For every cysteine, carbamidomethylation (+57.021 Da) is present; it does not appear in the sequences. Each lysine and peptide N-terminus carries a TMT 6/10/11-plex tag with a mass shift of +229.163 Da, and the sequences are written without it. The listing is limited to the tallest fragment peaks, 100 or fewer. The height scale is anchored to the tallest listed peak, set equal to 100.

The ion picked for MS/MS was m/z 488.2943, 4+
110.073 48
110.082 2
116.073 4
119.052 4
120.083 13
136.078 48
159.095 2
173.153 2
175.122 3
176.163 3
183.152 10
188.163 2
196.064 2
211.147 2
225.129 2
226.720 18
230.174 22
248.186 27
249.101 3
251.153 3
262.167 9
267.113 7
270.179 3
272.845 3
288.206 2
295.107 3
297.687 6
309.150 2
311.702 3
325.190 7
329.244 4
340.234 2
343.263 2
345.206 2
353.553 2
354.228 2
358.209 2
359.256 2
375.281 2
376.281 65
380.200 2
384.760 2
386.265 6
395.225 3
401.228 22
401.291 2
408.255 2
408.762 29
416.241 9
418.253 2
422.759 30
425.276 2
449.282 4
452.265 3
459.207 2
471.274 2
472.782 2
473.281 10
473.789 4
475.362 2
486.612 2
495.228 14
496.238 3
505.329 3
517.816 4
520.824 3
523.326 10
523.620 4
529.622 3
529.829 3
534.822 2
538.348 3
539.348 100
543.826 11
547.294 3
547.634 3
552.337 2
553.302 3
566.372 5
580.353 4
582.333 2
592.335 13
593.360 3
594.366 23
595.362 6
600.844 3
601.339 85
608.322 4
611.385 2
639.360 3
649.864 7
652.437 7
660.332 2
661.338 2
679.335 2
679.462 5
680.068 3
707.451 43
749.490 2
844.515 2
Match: VGHALHELDPLYK - 99%
Mods: only the fixed ones
Chemical formula: C85[13C]8H146N20[15N]2O23
Precursor error: +17.4 ppm
Neutral mass: 1949.148 Da
Fragment annotation:
y2: 539.35
b9^2+: 601.34
y1: 376.28
imm Y: 136.08
imm H: 110.07
b5: 707.45
b6^2+: 422.76
b4: 594.37
b9^3+: 401.23
intact tag: 230.17
internal HELD: 495.23
b9-18^2+: 592.34
b8^2+: 543.83
internal PL-28: 183.15
b3: 523.33
b3^2+: 262.17
internal HE: 267.11
b10^2+: 649.86
b7^3+: 325.19
y3: 652.44
b4 M+1: 595.36
b2: 386.27
b4^2+: 297.69
a5: 679.46
a4: 566.37
b1: 329.24
internal HELD M+1: 496.24
y2^2+: 270.18
internal HE-18: 249.10
internal LH: 251.15
internal LHE: 380.20
b6: 844.52
b8-18^2+: 534.82
internal PL: 211.15
y4: 749.49
b5^2+: 354.23
y1-17: 359.26
b11^3+: 471.27

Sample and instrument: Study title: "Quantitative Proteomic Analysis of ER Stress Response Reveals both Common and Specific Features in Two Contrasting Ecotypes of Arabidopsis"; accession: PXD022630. The origin of the sample is Arabidopsis thaliana. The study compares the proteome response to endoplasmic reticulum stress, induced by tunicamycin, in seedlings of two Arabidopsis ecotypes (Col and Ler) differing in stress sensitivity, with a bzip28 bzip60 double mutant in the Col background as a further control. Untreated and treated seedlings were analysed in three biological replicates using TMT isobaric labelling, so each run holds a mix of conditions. The sample: material: whole seedlings. The enzyme used for digestion was trypsin. Acquisition: HCD on Q Exactive.